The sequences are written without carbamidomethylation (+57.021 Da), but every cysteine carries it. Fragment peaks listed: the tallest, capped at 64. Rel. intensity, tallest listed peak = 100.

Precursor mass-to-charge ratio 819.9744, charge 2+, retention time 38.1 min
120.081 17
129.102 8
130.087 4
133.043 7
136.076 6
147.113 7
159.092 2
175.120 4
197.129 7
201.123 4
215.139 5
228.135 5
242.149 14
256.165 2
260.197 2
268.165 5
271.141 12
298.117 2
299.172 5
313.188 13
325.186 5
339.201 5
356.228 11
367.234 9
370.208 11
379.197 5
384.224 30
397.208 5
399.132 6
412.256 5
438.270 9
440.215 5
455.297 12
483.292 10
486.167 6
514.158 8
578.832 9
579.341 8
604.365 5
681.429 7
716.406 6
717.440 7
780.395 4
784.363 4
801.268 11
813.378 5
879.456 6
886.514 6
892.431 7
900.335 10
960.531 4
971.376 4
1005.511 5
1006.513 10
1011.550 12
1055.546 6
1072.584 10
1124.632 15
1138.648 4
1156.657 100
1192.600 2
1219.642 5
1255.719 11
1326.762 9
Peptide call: GALAAVPVQDLGSTVIK, almost certain
PTMs: none
Elemental formula: C73H127N19O23
Monoisotopic mass: 1637.9352 Da
Precursor error: -0.6 ppm
Protein's organism: Homo sapiens
Order not shown by the fragments: G1-L3, P7-V8, Q9-L11, G12-V15
Peaks accounted for: 129.102 y(1)-H2O; 130.087 y(1)-NH3; 147.113 y(1); 197.129 internal-VP; 201.123 internal-TV; 228.135 internal-VQ; 242.149 b(3); 256.165 internal-ALA; 260.197 y(2); 268.165 internal-AVP; 313.188 b(4); 325.186 internal-PVQ; 339.201 internal-AAVP; 356.228 a(5); 367.234 internal-AVPV; 384.224 b(5); 440.215 internal-PVQD; 455.297 a(6); 483.292 b(6); 578.832 y(11)^2+; 604.365 y(6); 960.531 y(9); 1138.648 y(11)-H2O; 1156.657 y(11); 1255.719 y(12); 1326.762 y(13)

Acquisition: The sample under study is from Homo sapiens. Conditions of this sample: run type: fraction series; strain: Hep3B; material: cells; health: hepatocellular carcinoma; method: Q Exactive, data-dependent LC-MS/MS; fraction: fraction 9. These are HCD spectra.